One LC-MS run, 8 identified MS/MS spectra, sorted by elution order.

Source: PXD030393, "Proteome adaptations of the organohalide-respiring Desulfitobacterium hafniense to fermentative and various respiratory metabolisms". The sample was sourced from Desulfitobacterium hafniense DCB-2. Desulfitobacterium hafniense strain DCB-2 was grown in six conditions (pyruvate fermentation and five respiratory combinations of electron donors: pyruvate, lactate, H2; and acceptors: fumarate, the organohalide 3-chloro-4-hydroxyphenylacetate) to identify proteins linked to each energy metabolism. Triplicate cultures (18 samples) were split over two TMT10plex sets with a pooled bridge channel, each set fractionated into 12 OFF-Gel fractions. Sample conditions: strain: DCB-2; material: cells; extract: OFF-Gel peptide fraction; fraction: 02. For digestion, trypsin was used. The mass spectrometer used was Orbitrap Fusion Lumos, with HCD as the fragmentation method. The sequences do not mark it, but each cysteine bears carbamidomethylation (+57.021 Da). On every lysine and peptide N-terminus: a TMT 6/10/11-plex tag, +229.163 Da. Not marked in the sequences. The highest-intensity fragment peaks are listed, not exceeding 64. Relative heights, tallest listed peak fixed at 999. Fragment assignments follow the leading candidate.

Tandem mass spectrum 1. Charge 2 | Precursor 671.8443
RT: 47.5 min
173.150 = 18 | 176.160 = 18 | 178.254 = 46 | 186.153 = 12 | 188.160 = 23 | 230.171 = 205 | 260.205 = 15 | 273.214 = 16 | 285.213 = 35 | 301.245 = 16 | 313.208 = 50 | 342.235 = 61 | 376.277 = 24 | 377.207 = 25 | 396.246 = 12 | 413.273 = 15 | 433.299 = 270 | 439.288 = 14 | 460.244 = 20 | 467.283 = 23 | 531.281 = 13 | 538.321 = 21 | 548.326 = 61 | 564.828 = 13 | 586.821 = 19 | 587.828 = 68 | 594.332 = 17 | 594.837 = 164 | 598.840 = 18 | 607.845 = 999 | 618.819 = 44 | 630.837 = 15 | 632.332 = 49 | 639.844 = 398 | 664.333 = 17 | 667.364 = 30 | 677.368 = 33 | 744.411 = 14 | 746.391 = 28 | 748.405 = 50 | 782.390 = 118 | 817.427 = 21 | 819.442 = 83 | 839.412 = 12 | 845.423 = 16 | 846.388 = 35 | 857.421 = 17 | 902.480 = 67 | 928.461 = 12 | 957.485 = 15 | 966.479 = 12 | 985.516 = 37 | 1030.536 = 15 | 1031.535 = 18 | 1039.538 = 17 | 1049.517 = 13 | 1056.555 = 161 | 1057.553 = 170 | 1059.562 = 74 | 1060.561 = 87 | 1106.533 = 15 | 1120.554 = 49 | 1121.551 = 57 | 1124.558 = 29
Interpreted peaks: 376.277 y1 +K, 433.299 y2 +G, 548.326 y3 +D, 677.368 y4 +E, 748.405 y5 +A, 819.442 y6 +A, 966.479 y7 +M(ox), 377.207 b1 +M(ox), 902.480 y7-CH4SO, 460.244 b2-CH4SO, 531.281 b3-CH4SO, 846.388 b6-CH4SO, 639.844 p-CH4SO^2+, 230.171 intact tag
Assignment: M(ox)M(ox)AAEDGK, strong
Monoisotopic mass: 1341.6674 Da | Precursor mass error: +4.9 ppm | Bonds covered: 7 of 7 | Observed mass: 1341.674 Da

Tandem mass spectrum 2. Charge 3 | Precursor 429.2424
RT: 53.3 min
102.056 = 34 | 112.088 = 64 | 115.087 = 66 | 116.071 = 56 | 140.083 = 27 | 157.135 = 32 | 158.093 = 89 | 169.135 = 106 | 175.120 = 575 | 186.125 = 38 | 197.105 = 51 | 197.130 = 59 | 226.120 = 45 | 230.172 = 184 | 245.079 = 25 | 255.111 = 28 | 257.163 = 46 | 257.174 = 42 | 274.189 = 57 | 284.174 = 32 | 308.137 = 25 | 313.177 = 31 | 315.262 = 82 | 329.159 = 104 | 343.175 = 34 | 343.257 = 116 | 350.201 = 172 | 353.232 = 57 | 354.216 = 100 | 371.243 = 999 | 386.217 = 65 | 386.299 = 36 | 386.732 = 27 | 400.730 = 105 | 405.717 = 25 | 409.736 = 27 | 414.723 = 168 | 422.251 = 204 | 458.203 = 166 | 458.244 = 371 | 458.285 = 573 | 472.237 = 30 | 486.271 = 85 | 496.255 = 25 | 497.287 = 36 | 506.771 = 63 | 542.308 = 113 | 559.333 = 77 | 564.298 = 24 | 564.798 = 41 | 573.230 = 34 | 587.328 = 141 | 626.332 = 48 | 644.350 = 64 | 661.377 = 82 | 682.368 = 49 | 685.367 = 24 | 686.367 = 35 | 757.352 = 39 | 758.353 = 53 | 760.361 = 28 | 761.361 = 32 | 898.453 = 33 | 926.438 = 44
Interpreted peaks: 175.120 y1 +R, 274.189 y2 +V, 371.243 y3 +P, 186.125 y3^2+, 486.271 y4 +D, 350.201 y6^2+ +GR, 414.723 y7^2+ +E, 472.237 y8^2+ +D, 343.257 b1 +I, 458.285 b2 +D, 587.328 b3 +E, 644.350 b4 +G, 400.730 b5^2+ +R, 458.244 b6^2+ +D, 506.771 b7^2+ +P, 158.093 y1-NH3, 257.163 y2-NH3, 353.232 y3-H2O, 354.216 y3-NH3, 313.177 y5-NH3^2+, 682.368 y6-NH3, 405.717 y7-H2O^2+, 926.438 y8-NH3, 898.453 b6-NH3, 315.262 a1, 559.333 a3, 169.135 internal-PV-CO, 197.130 internal-PV, 245.079 internal-DE, 329.159 internal-GRD, 343.175 internal-EGR, 458.203 internal-DEGR, 102.056 immonium E, 112.088 immonium R-NH3, 230.172 intact tag
Assignment: IDEGRDPVR, very strong
Monoisotopic mass: 1284.6989 Da | Precursor mass error: +5.0 ppm | Bonds covered: 8 of 8 | Observed mass: 1284.705 Da

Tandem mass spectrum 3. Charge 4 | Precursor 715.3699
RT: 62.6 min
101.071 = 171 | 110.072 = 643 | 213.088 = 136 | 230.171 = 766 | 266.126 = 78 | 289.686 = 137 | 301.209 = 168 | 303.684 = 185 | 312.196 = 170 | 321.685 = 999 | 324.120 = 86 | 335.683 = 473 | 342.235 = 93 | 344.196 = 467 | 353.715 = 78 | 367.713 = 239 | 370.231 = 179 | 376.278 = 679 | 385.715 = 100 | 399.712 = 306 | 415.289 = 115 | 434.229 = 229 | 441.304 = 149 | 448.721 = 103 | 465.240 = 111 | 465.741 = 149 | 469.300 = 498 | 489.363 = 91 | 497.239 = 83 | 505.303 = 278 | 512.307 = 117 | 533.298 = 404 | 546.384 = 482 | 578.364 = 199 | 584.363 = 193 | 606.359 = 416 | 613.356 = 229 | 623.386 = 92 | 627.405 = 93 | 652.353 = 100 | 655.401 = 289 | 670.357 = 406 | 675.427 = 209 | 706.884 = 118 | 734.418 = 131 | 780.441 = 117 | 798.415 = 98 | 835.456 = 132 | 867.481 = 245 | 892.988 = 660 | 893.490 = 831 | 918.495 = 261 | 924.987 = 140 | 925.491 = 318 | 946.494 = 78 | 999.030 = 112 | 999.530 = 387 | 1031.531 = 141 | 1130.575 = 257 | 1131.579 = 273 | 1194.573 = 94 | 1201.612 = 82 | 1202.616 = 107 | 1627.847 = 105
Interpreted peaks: 376.278 y1 +K, 489.363 y2 +I, 546.384 y3 +G, 675.427 y4 +E, 835.456 y5 +C, 1194.573 y8 +PDM(ox), 924.987 y12^2+, 434.229 b2 +GM(ox), 533.298 b3 +V, 670.357 b4 +H, 335.683 b4^2+, 798.415 b5 +Q, 399.712 b5^2+, 918.495 y6-CH4SO, 1130.575 y8-CH4SO, 1201.612 y9-CH4SO, 892.988 y12-CH4SO^2+, 370.231 b2-CH4SO, 469.300 b3-CH4SO, 606.359 b4-CH4SO, 652.353 b4-H2O, 734.418 b5-CH4SO, 946.494 b7-CH4SO, 497.239 b7-NH3^2+, 505.303 a3, 584.363 internal-PEK, 655.401 internal-PEKA, 867.481 internal-PDPEKA, 101.071 immonium Q, 110.072 immonium H, 230.171 intact tag, 893.490 y12-CH4SO^2+ isotope, 1131.579 y8-CH4SO isotope, 1202.616 y9-CH4SO isotope
Assignment: GM(ox)VHQPDPEKAPDM(ox)CEGIK, very strong
Monoisotopic mass: 2857.4381 Da | Precursor mass error: +4.3 ppm | Bonds covered: 11 of 18 | Observed mass: 2857.450 Da

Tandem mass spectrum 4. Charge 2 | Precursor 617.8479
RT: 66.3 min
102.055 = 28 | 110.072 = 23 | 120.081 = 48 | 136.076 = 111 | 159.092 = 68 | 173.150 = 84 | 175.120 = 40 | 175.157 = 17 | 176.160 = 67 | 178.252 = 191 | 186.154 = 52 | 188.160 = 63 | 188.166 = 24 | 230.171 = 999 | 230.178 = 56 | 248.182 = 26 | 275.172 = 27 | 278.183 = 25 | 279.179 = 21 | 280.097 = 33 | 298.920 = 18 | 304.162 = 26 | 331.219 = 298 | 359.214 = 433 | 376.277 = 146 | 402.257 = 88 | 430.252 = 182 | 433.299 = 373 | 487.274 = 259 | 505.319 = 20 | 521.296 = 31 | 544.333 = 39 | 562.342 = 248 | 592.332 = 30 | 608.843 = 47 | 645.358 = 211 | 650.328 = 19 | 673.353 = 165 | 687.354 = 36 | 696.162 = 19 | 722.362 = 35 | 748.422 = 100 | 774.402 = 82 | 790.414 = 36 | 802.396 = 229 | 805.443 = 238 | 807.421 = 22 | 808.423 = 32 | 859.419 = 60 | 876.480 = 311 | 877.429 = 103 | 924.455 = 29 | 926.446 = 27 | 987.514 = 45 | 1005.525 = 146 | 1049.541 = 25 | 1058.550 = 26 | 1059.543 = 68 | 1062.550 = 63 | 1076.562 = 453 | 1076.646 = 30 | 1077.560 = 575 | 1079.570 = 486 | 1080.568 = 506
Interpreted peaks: 376.277 y1 +K, 433.299 y2 +G, 562.342 y3 +E, 748.422 y4 +W, 805.443 y5 +G, 876.480 y6 +A, 359.214 b1 +E, 430.252 b2 +A, 487.274 b3 +G, 673.353 b4 +W, 802.396 b5 +E, 859.419 b6 +G, 544.333 y3-H2O, 331.219 a1, 402.257 a2, 645.358 a4, 774.402 a5, 608.843 p-H2O^2+, 102.055 immonium E, 159.092 immonium W, 230.171 intact tag
Assignment: EAGWEGK, very strong
Monoisotopic mass: 1233.6759 Da | Precursor mass error: +4.3 ppm | Bonds covered: 6 of 6 | Observed mass: 1233.681 Da

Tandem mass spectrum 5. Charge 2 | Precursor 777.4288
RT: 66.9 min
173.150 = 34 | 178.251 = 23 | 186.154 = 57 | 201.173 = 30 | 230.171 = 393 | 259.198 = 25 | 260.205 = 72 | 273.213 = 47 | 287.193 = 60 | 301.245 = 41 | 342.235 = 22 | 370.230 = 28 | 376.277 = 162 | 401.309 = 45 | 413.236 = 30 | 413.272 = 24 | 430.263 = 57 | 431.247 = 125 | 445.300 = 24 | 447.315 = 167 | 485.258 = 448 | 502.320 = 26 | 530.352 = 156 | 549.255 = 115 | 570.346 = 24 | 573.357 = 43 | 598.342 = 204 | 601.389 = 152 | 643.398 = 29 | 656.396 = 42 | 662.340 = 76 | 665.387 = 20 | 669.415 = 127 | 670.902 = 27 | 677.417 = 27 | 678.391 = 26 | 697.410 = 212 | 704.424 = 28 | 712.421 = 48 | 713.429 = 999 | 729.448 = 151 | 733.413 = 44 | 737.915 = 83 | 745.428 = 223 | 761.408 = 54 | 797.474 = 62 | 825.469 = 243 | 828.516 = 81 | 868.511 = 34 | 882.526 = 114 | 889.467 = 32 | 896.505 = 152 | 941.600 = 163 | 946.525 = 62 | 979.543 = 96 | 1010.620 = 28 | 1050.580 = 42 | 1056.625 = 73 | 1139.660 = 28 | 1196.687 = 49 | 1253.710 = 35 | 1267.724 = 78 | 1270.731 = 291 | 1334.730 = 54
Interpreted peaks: 376.277 y1 +K, 447.315 y2 +A, 665.387 y4 +AM(ox), 287.193 b1 +G, 549.255 b3 +M(ox)D, 662.340 b4 +L, 761.408 b5 +V, 889.467 b6 +Q, 530.352 y3-CH4SO, 601.389 y4-CH4SO, 729.448 y5-CH4SO, 828.516 y6-CH4SO, 941.600 y7-CH4SO, 1056.625 y8-CH4SO, 370.230 b2-CH4SO, 485.258 b3-CH4SO, 598.342 b4-CH4SO, 697.410 b5-CH4SO, 825.469 b6-CH4SO, 896.505 b7-CH4SO, 259.198 a1, 733.413 a5, 745.428 p-CH4SO^2+, 230.171 intact tag
Assignment: GM(ox)DLVQAM(ox)AK, strong
Monoisotopic mass: 1552.8359 Da | Precursor mass error: +4.6 ppm | Bonds covered: 7 of 9 | Observed mass: 1552.843 Da

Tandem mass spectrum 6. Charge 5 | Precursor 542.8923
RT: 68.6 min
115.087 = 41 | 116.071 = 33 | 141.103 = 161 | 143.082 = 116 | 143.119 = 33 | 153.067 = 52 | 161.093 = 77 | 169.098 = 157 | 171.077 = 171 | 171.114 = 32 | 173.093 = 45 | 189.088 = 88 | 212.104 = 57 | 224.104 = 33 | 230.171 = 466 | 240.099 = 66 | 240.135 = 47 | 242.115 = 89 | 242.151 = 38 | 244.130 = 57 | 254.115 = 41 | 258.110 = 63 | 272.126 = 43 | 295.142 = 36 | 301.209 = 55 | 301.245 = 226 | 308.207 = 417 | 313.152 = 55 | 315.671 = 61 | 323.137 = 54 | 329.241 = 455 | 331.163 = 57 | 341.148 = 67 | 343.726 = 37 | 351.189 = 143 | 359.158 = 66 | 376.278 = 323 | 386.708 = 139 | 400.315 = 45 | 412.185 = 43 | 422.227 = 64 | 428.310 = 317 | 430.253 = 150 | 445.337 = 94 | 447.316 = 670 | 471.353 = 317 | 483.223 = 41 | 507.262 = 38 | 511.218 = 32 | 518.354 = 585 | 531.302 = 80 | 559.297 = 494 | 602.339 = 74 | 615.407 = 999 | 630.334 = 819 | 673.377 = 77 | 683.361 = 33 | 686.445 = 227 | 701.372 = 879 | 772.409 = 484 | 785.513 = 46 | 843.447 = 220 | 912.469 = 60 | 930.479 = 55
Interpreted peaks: 376.278 y1 +K, 447.316 y2 +A, 518.354 y3 +A, 615.407 y4 +P, 308.207 y4^2+, 686.445 y5 +A, 343.726 y5^2+, 785.513 y6 +V, 301.209 b1 +A, 430.253 b2 +E, 559.297 b3 +E, 630.334 b4 +A, 701.372 b5 +A, 772.409 b6 +A, 843.447 b7 +A, 930.479 b8 +S, 683.361 b5-H2O, 912.469 b8-H2O, 531.302 a3, 602.339 a4, 673.377 a5, 115.087 internal-AA-CO, 141.103 internal-AP-CO, 143.082 internal-AA, 143.119 internal-AV-CO, 161.093 internal-ST-CO, 169.098 internal-AP, 171.077 internal-ST-H2O, 171.114 internal-AV, 173.093 internal-TA, 189.088 internal-ST, 240.135 internal-APA, 242.151 internal-AAV, 244.130 internal-TAA, 254.115 internal-EAA-H2O, 272.126 internal-EAA, 331.163 internal-AAST, 230.171 intact tag
Assignment: AEEAAAASTSTSTSTSTAAVAPAAK, very strong
Monoisotopic mass: 2709.4074 Da | Precursor mass error: +6.5 ppm | Bonds covered: 14 of 24 | Observed mass: 2709.425 Da

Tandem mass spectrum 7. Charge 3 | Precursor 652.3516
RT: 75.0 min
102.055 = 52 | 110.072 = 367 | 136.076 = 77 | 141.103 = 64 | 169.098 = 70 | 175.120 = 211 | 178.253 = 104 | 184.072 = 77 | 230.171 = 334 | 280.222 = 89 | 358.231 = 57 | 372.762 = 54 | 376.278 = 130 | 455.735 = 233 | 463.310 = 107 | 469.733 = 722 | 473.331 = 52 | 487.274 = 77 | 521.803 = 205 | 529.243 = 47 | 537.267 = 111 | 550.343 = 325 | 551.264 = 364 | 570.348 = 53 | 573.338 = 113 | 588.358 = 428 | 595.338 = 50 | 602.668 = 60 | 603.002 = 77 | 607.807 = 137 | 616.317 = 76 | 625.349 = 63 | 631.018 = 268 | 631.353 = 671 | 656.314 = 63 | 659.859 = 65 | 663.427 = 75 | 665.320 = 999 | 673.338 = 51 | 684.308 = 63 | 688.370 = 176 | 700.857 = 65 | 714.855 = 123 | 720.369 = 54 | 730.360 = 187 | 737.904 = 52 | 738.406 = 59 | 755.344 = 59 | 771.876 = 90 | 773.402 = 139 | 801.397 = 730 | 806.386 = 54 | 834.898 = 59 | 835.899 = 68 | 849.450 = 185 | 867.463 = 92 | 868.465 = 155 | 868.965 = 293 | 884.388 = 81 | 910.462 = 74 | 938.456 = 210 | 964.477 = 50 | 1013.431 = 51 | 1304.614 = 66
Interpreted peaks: 175.120 y1 +R, 573.338 y5, 849.450 y7 +FE, 964.477 y8 +D, 720.369 b8^2+, 1304.614 y11-CH4SO, 631.018 p-CH4SO^3+, 102.055 immonium E, 230.171 intact tag
Assignment: KM(ox)QEDFEGVLER, strong
Monoisotopic mass: 1954.0236 Da | Precursor mass error: +4.8 ppm | Bonds covered: 5 of 11 | Observed mass: 1954.033 Da

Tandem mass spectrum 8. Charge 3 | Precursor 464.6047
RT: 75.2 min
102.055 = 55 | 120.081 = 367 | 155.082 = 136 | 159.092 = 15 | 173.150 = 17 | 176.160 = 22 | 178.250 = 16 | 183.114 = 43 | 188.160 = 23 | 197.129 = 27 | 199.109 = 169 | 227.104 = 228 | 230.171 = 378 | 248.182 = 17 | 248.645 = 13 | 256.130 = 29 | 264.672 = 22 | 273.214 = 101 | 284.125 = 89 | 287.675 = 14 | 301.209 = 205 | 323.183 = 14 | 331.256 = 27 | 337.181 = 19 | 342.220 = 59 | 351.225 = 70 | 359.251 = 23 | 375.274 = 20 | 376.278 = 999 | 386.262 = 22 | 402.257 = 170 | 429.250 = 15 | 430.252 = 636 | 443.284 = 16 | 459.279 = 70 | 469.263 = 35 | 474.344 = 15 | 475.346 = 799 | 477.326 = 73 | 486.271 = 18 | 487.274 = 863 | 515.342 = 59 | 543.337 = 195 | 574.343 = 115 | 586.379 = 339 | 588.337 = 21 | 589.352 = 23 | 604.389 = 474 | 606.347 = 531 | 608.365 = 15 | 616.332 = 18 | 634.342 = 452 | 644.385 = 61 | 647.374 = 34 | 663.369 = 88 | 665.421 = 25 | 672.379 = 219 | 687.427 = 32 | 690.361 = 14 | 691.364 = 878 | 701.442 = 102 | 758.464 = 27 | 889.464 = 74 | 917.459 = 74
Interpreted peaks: 376.278 y1 +K, 475.346 y2 +V, 604.389 y3 +E, 701.442 y4 +P, 351.225 y4^2+, 758.464 y5 +G, 301.209 b1 +A, 430.252 b2 +E, 487.274 b3 +G, 634.342 b4 +F, 691.364 b5 +G, 917.459 b7 +PE, 359.251 y1-NH3, 586.379 y3-H2O, 342.220 y4-H2O^2+, 469.263 b3-H2O, 616.332 b4-H2O, 273.214 a1, 402.257 a2, 459.279 a3, 606.347 a4, 663.369 a5, 889.464 a7, 155.082 internal-GP, 199.109 internal-PE-CO, 227.104 internal-PE, 284.125 internal-GPE, 102.055 immonium E, 120.081 immonium F, 230.171 intact tag
Assignment: AEGFGPEVK, very strong
Monoisotopic mass: 1390.7862 Da | Precursor mass error: +4.3 ppm | Bonds covered: 8 of 8 | Observed mass: 1390.792 Da